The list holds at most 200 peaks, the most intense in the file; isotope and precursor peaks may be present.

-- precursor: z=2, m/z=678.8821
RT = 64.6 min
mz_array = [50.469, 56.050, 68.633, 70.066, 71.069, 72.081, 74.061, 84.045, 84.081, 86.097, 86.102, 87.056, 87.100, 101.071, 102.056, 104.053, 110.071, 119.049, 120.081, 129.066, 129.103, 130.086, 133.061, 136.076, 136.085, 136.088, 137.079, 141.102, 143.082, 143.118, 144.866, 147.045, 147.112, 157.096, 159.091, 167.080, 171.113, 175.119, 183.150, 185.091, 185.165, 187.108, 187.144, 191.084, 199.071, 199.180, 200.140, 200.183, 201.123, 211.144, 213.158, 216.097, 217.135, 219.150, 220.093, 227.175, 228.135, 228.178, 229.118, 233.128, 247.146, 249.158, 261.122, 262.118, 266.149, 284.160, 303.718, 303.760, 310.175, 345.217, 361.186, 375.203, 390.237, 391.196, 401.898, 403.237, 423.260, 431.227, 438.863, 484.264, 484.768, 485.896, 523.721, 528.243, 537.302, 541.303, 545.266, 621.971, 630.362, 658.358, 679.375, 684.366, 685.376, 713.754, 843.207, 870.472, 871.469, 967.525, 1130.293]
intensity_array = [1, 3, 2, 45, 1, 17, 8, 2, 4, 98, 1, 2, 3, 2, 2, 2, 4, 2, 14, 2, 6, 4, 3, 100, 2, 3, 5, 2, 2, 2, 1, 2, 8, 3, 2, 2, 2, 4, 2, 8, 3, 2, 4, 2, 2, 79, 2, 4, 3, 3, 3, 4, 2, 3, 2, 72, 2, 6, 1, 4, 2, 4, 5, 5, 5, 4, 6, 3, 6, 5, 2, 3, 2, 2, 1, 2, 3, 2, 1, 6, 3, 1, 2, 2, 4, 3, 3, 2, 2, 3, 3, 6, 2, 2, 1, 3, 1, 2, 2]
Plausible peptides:
1) LLYPSVFNLYK [99%]
Formula: C68H101N13O16
Mass error: +0.5 ppm
Backbone bonds with an ion: 8 of 10
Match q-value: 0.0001
Protein's organism: Fructobacillus tropaeoli
Observed mass: 1355.750 Da
Order taken from the database: S5-V6
Ions assigned:
136.076	imm Y
86.097	imm L/I
199.180	a2
227.175	b2
70.066	imm P
72.081	imm V
120.081	imm F
185.091	int(PS)
147.112	y1
484.264	y8(2+)
129.103	y1-18
684.366	y5
310.175	y2
228.178	b2 isotope
261.122	int(YP)
137.079	imm Y isotope
266.149	int(PSV-18)
262.118	int(FN)
84.081	imm K-17
233.128	int(YP-28)
284.160	int(PSV)
200.183	a2 isotope
130.086	y1-17
537.302	y4
423.260	y3
484.768	y8(2+) isotope
658.358	int(PSVFNL)
219.150	int(VF-28)
375.203	int(FNL)
157.096	int(PS-28)
870.472	y7
87.100	imm L/I isotope
431.227	int(PSVF)
228.135	int(NL)
87.056	imm N
390.237	b3
200.140	int(NL-28)
391.196	int(NLY)
967.525	y8
247.146	int(VF)
167.080	int(PS-18)
187.108	int(SV)
361.186	int(VFN)
871.469	y7 isotope
71.069	imm P isotope

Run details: Biological source: Fructobacillus tropaeoli. Sample conditions: strain: CRL 2034; material: cell-free extract; medium: MRSf; time: 24 h growth; extract: size-exclusion chromatography selenium peak fraction, trypsin digest. Cleaved with trypsin. MS/MS on Q Exactive HF, fragmentation by HCD.